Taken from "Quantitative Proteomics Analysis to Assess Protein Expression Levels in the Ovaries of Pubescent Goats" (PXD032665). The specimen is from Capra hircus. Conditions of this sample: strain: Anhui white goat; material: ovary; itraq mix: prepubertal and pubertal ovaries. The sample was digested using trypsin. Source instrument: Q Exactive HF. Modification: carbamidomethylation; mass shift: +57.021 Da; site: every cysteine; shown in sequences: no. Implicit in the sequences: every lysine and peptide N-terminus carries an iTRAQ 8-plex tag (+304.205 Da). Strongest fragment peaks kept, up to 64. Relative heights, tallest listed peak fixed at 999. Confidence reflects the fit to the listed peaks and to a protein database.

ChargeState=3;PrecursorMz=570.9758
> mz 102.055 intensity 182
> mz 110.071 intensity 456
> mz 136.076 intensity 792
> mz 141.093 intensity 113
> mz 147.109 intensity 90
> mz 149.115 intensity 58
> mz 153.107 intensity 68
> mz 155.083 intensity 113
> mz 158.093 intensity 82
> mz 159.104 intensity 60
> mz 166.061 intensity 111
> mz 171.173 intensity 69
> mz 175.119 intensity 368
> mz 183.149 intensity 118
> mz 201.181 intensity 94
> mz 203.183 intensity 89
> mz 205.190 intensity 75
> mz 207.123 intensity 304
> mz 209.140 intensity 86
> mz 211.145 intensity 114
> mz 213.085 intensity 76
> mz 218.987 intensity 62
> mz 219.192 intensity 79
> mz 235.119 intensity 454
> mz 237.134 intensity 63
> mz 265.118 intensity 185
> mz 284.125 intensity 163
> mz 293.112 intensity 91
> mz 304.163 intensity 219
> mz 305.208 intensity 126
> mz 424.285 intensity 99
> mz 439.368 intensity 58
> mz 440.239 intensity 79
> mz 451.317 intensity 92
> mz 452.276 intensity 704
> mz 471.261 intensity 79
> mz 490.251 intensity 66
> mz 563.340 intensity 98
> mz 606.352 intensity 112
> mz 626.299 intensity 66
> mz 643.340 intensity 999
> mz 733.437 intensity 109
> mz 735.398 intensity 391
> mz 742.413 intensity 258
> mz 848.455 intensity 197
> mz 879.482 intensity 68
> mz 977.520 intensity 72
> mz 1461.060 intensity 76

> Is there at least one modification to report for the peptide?
No, none.

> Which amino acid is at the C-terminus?
It is arginine (R).

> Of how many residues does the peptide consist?
Number of residues: 12.

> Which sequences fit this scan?
  FPGEPHVPLEER [99%]

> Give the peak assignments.
y_1 175.119
y_2 304.163
y_5 643.340
y_6 742.413
y_7 879.482
y_7++ 440.239
b_1 452.276
b_3 606.352
b_4 735.398
y_1-NH3 158.093
a_1 424.285
PG internal 155.083
PL-CO internal 183.149
PH-CO internal 207.123
HV-CO internal 209.140
PL internal 211.145
PH internal 235.119
HV internal 237.134
PGE internal 284.125
imm. E 102.055
imm. H 110.071